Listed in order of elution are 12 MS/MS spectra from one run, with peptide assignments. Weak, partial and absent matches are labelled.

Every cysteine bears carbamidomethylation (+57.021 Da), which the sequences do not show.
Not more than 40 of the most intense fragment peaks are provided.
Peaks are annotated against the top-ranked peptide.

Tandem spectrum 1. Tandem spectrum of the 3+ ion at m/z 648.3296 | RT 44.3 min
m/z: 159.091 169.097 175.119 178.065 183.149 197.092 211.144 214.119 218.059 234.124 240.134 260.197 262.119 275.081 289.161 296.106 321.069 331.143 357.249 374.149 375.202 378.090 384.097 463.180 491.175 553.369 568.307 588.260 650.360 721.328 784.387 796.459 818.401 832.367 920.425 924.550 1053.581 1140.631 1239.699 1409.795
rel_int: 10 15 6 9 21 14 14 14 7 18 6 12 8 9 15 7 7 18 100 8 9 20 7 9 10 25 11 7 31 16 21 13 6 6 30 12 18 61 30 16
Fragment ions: y2 260.20, y3 357.25, y5 553.37, y7 796.46, y8 924.55, y9 1053.58, y10 1140.63, y11 1239.70, y13 1409.80, b2 214.12, b3 374.15, b2-NH3 197.09, internal PL-CO 183.15, internal PL 211.14, internal CG 218.06, internal NC 275.08, internal CC 321.07, internal CGL 331.14, internal CCG 378.09, internal CCGL 491.18
Rank 1: VNCCGLVSEKN(+0.98)QPVPLK
Estimated confidence: highly likely, 85%
Other contenders: VNCCGLVSEKNQ(+0.98)PVPLK [less likely, 10%]
Intensity explained: 63%

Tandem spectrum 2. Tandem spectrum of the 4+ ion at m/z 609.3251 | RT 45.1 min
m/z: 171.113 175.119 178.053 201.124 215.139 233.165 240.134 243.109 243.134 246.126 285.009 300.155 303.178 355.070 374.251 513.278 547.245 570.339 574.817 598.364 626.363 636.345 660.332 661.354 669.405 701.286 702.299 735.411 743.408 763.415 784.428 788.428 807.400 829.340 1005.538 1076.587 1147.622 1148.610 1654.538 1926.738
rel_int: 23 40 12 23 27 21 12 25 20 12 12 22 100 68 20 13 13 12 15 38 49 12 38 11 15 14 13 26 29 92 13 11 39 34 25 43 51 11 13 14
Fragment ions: y1 175.12, y2 303.18, y4 547.25, y5 660.33, y6 788.43, b4 513.28, b5 626.36, b6 763.42, b9 1076.59, b10 1147.62, a5 598.36, internal IE-CO 215.14, internal IE 243.13
Rank 1: VREQIHIEAALEQQKLEDQR with an M+1 precursor
Estimated confidence: highly likely, 90%
Other contenders: VREQIHIEAALEQQ(+0.98)KLEDQR [less likely, 5%]; VREQIHIEAALEQ(+0.98)QKLEDQR [less likely, 5%]
Intensity explained: 49%

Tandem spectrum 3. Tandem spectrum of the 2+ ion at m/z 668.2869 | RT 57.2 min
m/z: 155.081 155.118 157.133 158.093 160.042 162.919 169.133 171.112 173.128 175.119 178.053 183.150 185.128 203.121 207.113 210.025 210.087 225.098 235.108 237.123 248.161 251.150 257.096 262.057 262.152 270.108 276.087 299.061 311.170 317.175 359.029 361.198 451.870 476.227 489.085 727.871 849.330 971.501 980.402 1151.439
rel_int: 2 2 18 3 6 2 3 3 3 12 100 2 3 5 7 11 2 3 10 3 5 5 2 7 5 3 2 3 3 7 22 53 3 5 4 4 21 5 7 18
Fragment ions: y1 175.12, y2 361.20, y3 476.23, y6 849.33, y9 1151.44, b2 185.13, y1-NH3 158.09, a2 157.13
Rank 1: ALGNMEEDDWR
Estimated confidence: almost certain, 99%
Other contenders: none
Intensity explained: 34%

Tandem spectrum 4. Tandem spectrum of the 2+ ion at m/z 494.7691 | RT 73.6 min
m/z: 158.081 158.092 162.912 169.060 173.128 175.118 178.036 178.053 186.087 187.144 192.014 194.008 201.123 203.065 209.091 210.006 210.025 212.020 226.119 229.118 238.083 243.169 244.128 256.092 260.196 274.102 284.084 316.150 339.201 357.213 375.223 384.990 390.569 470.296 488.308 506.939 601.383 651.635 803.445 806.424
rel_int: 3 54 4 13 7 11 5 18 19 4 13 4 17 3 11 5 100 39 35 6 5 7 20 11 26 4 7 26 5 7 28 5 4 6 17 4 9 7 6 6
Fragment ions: y2 260.20, y3 375.22, y4 488.31, y5 601.38, y7 803.45, b2 186.09, y2-NH3 243.17, y3-H2O 357.21, y4-H2O 470.30, b2-NH3 169.06, b3-NH3 256.09, a2 158.09, internal ASD 274.10, internal SDI 316.15
Rank 1: NASDIIDKL
Estimated confidence: almost certain, 99%
Other contenders: none
Intensity explained: 40%

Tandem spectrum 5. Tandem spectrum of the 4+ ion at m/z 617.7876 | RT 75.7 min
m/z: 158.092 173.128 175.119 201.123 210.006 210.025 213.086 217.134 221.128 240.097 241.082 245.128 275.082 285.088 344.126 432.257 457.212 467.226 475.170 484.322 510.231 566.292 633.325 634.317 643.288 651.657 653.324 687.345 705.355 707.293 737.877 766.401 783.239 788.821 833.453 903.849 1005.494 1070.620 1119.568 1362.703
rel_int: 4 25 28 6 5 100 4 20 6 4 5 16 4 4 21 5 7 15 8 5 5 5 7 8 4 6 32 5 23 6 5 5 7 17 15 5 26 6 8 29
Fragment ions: y3 432.26, y5 634.32, y6 705.36, y7 833.45, y9 1005.49, y11^2 633.33, y12 1362.70, b4 457.21, y6-H2O 687.35, internal PMD 344.13, internal PMDM 475.17
Rank 1: IPMDMMEQEPFLGDKASDREK with an M+1 precursor
Estimated confidence: highly likely, 90%
Other contenders: none
Intensity explained: 30%

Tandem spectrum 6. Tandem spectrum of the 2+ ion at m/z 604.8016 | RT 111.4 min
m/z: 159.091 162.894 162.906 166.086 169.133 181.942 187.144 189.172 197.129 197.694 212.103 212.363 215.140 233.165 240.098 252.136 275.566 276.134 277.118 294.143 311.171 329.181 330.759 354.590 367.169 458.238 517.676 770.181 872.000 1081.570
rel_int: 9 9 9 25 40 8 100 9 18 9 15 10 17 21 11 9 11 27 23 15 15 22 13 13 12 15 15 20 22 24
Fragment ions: y1 166.09, y2 294.14, b2 215.14, b3 329.18, y2-H2O 276.13, y2-NH3 277.12, b2-H2O 197.13, b3-H2O 311.17, a2 187.14, internal NP 212.10, internal NPVF 458.24
Rank 1: TLNPVFNEQF
Estimated confidence: more likely than not, 80%
Other contenders: something else [less likely, 20%]

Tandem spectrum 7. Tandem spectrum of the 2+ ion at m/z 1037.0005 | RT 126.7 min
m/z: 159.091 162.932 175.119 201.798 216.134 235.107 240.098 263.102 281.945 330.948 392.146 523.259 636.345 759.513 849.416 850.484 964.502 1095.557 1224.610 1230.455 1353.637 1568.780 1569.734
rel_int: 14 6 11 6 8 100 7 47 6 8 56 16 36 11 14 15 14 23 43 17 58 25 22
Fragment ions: y1 175.12, y4 523.26, y5 636.35, y7 850.48, y9 1095.56, y10 1224.61, y11 1353.64, y13 1568.78, b2 263.10, b3 392.15, b7 849.42, a2 235.11, internal SK 216.13
Rank 1: DFELSKEEMNTILSFNR
Estimated confidence: almost certain, 99%
Other contenders: none
Intensity explained: 80%

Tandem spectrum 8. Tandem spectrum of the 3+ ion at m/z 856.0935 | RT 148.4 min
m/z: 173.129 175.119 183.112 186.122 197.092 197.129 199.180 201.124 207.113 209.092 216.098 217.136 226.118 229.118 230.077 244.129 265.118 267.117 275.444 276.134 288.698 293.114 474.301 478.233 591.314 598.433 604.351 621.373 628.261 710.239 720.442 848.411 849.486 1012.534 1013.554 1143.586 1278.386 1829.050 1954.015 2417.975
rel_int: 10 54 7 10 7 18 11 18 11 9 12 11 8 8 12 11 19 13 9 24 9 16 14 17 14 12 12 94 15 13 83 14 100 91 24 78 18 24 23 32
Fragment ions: y1 175.12, y4 474.30, y5 621.37, y6 720.44, y7 849.49, y8 1012.53, y9 1143.59, b4 478.23, b5 591.31, y5-NH3 604.35, a2 207.11, internal DI-CO 201.12, internal SQ 216.10, internal DI 229.12, internal ND 230.08, internal KD 244.13, internal YE-CO 265.12, internal FQ 276.13, internal YE 293.11
Rank 1: AYKDIFQLNDSQMYEVFSVIR
Estimated confidence: highly likely, 90%
Other contenders: none
Intensity explained: 70%

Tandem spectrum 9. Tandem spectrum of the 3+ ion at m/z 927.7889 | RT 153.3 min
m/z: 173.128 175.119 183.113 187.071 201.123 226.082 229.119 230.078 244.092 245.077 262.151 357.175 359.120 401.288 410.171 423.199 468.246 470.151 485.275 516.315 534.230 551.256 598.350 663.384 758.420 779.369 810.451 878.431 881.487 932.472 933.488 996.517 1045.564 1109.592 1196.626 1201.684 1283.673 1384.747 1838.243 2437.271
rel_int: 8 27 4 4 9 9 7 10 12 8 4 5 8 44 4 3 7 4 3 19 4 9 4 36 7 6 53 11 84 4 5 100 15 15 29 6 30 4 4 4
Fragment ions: y1 175.12, y3 401.29, y4 516.32, y5 663.38, y6 810.45, y7 881.49, y8 996.52, y9 1109.59, y10 1196.63, y11 1283.67, b4 485.28, b5 598.35, b4-NH3 468.25, internal SL-CO 173.13, internal SL-H2O 183.11, internal GE 187.07, internal SL 201.12, internal EN-H2O 226.08, internal EV 229.12, internal EN 244.09, internal DE 245.08, internal ENL 357.18, internal QN(+0.98)D 359.12, internal FFD 410.17
Rank 1: LKENLGEGAQN(+0.98)DEVSSLDAFFDLIR
Estimated confidence: more likely than not, 70%
Other contenders: LKENLGEGAQ(+0.98)NDEVSSLDAFFDLIR [less likely, 20%]

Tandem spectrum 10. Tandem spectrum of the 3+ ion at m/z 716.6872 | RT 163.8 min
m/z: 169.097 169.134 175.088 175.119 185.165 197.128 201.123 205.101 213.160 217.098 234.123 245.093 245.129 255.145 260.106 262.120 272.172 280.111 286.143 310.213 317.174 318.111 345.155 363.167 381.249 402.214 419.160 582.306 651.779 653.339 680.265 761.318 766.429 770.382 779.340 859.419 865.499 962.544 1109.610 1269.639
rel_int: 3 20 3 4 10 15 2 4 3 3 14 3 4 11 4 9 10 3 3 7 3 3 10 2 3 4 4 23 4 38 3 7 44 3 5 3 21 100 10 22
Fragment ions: y1 175.12, y2 272.17, y4 582.31, y5 653.34, y6 766.43, y7 865.50, y8 962.54, y9 1109.61, y10 1269.64, b2 262.12, b3 363.17, b6 680.27, b7 779.34, y2-NH3 255.15, y3-NH3 402.21, b2-NH3 245.09, b3-H2O 345.16, b7-H2O 761.32, a2 234.12, internal PV-CO 169.13, internal VI-CO 185.17, internal PV 197.13, internal VI 213.16, internal FP 245.13, internal VC 260.11, internal PVI 310.21, internal MAD 318.11, internal PVIA 381.25, internal TMAD 419.16
Rank 1: NFTMADVVCFPVIAYFPR with an M+1 precursor
Estimated confidence: almost certain, 99%
Other contenders: none
Intensity explained: 93%

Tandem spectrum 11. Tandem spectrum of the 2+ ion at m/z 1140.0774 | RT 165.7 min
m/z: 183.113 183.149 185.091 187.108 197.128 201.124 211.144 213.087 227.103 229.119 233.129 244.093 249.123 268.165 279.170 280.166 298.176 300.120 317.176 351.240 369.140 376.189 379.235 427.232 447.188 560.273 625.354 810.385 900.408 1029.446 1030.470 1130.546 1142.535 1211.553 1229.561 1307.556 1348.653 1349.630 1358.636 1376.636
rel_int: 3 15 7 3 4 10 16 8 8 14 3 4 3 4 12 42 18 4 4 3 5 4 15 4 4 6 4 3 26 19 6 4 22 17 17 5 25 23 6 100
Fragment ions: y2 279.17, b8 900.41, b9 1029.45, b10 1142.54, b11 1229.56, b12 1376.64, b11-H2O 1211.55, b12-H2O 1358.64, internal LS-H2O 183.11, internal PL-CO 183.15, internal SV 187.11, internal LS 201.12, internal PL 211.14, internal EV 229.12, internal PLS-H2O 280.17, internal PLS 298.18, internal VEF 376.19, internal PLSVVE 625.35
Rank 1: AEVEERADELSFPLSVVEFL
Estimated confidence: highly likely, 90%
Other contenders: none
Intensity explained: 70%

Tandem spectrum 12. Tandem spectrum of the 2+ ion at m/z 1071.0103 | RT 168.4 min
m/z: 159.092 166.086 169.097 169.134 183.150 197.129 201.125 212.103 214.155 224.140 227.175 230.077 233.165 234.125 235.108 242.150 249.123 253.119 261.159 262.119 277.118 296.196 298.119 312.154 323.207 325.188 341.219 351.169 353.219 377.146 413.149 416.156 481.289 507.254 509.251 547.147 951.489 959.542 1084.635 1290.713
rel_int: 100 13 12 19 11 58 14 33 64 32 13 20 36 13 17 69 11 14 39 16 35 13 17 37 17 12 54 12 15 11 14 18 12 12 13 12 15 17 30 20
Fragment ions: y1 166.09, y2 253.12, b2 242.15, b3 341.22, y2-H2O 235.11, b2-H2O 224.14, b3-H2O 323.21, a2 214.16, internal PVGV 353.22, internal DNF 377.15, internal WDN 416.16, Imm-W 159.09
Rank 1: QIVWNGPVGVFEWDNFSF
Estimated confidence: more likely than not, 75%
Other contenders: something else [less likely, 25%]

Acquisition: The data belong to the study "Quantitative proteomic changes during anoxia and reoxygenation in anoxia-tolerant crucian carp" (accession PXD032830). The study asks how the proteome of the anoxia-tolerant crucian carp responds to anoxia and reoxygenation. Brain, heart and liver from fish kept in normoxia, five days of anoxia, or five days of anoxia plus one day of reoxygenation (six fish per group) were analysed by label-free proteomics. The sample: organism: Carassius carassius. Peptides were produced with trypsin as the protease. The mass spectrometer used for acquisition was Q Exactive.